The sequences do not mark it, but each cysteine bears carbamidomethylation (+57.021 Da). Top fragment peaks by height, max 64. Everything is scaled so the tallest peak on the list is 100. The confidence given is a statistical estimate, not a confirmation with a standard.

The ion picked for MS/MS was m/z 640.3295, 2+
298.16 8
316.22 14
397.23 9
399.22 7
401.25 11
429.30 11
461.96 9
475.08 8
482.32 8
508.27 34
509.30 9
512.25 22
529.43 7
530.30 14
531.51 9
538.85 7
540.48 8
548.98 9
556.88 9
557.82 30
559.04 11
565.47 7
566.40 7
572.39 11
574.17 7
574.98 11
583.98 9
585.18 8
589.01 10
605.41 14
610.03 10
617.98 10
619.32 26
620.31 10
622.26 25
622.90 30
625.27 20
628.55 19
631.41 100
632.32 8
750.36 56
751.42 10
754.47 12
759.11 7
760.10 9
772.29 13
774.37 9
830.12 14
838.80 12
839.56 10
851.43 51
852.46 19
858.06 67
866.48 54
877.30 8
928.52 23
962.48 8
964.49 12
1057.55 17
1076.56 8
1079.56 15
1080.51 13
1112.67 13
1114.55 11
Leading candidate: ISDLTLEREGF (prob. 99%)
Modified residues: none
Theoretical neutral mass: 1278.6456 Da
Bond coverage: 9 of 10
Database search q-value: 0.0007
Measured neutral mass: 1278.644 Da
Order taken from the database: L6-E7
Fragment ions:
298.16 8 b3-H2O
316.22 14 b3
397.23 9 none
399.22 7 none
401.25 11 a4
429.30 11 b4
461.96 9 none
475.08 8 none
482.32 8 none
508.27 34 y4
509.30 9 y4 M+1
512.25 22 b5-H2O
529.43 7 b9 2+
530.30 14 b5
531.51 9 none
538.85 7 none
540.48 8 y9 2+
548.98 9 none
556.88 9 none
557.82 30 b10 2+
559.04 11 none
565.47 7 none
566.40 7 none
572.39 11 none
574.17 7 none
574.98 11 none
583.98 9 y10 2+
585.18 8 none
589.01 10 none
605.41 14 none
610.03 10 none
617.98 10 none
619.32 26 y5-H2O
620.31 10 none
622.26 25 none
622.90 30 none
625.27 20 b6-H2O
628.55 19 none
631.41 100 p-H2O 2+
632.32 8 none
750.36 56 y6
751.42 10 y6 M+1
754.47 12 b7-H2O
759.11 7 none
760.10 9 none
772.29 13 b7
774.37 9 none
830.12 14 none
838.80 12 none
839.56 10 none
851.43 51 y7
852.46 19 y7 M+1
858.06 67 none
866.48 54 none
877.30 8 none
928.52 23 b8
962.48 8 none
964.49 12 y8
1057.55 17 b9
1076.56 8 none
1079.56 15 y9
1080.51 13 y9 M+1
1112.67 13 none
1114.55 11 b10

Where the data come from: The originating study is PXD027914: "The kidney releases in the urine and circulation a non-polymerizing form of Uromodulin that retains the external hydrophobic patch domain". In terms of species, the sample is from Homo sapiens. The sample: method: Orbitrap Fusion Lumos, chymotrypsin digest, CID. Proteolysis was carried out with chymotrypsin. Fragmentation: CID. Fragment tolerance: 0.5 m/z.